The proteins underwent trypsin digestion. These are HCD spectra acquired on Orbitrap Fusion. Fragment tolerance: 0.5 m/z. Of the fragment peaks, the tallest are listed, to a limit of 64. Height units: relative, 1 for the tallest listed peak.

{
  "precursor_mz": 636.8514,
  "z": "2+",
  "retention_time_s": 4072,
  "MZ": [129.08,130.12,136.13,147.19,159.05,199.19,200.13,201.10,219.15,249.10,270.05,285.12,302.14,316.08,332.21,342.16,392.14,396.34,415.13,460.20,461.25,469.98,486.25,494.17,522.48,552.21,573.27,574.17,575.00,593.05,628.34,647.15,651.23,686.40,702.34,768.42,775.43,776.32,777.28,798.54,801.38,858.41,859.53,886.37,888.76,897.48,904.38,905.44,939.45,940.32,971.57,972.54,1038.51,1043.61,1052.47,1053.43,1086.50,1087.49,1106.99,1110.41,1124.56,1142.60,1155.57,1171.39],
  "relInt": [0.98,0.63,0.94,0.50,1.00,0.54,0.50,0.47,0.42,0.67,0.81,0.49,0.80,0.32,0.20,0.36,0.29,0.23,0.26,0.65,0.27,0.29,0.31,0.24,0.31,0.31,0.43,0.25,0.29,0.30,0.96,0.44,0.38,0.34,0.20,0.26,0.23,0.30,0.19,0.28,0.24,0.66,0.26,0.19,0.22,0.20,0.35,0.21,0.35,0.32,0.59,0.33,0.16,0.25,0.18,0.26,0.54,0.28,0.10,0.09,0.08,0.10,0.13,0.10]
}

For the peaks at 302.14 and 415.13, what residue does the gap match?
Gap of 112.99 observed, consistent with residue mass 113.08 for leucine or isoleucine (L/I).

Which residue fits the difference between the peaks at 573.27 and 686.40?
The gap is 113.13, which matches leucine or isoleucine (L/I), residue mass 113.08.

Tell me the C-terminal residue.
Lysine, symbol K.

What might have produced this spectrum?
WDLGDILGAKGK (prob. 99%)

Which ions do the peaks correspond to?
y1-H2O 129.08 | b2 302.14 | y9 858.41 | y5 460.20 | y10 971.57 | y11 1086.50 | y1 147.19 | y6 573.27 | y7 686.40 | y10 isotope 972.54 | y10++ 486.25 | y8-H2O++ 392.14 | y11 isotope 1087.49 | y5 isotope 461.25 | b3 415.13 | y9 isotope 859.53 | y8 801.38 | y3 332.21 | b10-NH3 1052.47